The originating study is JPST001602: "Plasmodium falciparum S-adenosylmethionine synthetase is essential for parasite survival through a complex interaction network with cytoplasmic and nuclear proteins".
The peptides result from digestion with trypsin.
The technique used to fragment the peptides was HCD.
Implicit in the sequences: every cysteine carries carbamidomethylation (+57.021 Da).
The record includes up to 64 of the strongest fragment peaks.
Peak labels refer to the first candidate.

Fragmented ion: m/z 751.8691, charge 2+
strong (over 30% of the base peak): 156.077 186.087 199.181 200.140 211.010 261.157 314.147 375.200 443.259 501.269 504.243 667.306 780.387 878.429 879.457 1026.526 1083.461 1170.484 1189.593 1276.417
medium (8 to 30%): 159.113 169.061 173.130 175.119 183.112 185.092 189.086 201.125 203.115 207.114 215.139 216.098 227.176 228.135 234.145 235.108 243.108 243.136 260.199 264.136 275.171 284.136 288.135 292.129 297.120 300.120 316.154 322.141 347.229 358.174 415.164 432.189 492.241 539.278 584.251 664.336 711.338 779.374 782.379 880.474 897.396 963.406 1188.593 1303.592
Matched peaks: 261.157: y2, 375.200: y3, 504.243: y4, 667.306: y5, 780.387: y6, 879.457: y7, 1026.526: y8, 1189.593: y9, 186.087: b2, 314.147: b3, 358.174: y3-NH3, 169.061: b2-NH3, 297.120: b3-NH3
Ranked matches:
* ANQYFVLYENNK [0.99]
PTMs: none
Formula: C69H99N17O21
Calculated monoisotopic mass: 1501.7201 Da
Neutral mass: 1501.724 Da